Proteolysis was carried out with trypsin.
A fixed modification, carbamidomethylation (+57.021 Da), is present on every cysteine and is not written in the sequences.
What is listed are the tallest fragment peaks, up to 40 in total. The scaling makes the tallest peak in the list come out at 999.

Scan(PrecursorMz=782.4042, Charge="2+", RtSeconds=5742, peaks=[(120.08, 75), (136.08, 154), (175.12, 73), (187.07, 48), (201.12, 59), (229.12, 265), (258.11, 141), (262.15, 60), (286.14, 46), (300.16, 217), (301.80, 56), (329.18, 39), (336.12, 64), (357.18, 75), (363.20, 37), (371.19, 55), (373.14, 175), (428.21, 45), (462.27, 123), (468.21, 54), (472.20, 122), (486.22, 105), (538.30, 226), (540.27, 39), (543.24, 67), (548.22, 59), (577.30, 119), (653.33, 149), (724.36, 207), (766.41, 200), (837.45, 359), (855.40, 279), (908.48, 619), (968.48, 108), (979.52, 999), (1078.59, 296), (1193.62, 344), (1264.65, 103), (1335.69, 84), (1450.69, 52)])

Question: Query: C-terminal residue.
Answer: R (arginine).

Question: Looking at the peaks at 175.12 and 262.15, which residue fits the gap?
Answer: Spacing 87.03 -> serine (S), residue mass 87.03.

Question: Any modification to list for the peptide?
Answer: No reportable modification.

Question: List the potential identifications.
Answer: IDAADVAAALDYLSR (confidence 0.99)

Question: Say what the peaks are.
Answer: imm(Y) (136.08) | y1 (175.12) | internal DA (187.07) | a2 (201.12) | b2 (229.12) | internal DAA (258.11) | y2 (262.15) | internal ADV (286.14) | b3 (300.16) | internal AADV (357.18) | b4 (371.19) | internal DAAD (373.14) | b5-H2O (468.21) | b5 (486.22) | y4 (538.30) | y5 (653.33) | y6 (766.41) | y7 (837.45) | y8 (908.48) | y9 (979.52) | y10 (1078.59) | y11 (1193.62) | y12 (1264.65) | y13 (1335.69)

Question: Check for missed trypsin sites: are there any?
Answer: There are none.

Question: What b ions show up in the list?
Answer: b2, b3, b4 and b5.

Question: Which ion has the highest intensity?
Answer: m/z 979.52: y9, the last 9 residues (AAALDYLSR), charge 1+.

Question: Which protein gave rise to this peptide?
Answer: Protein-tyrosine-phosphatase (SMACR_08874, A0A8S8ZGP9), residues 98 to 112.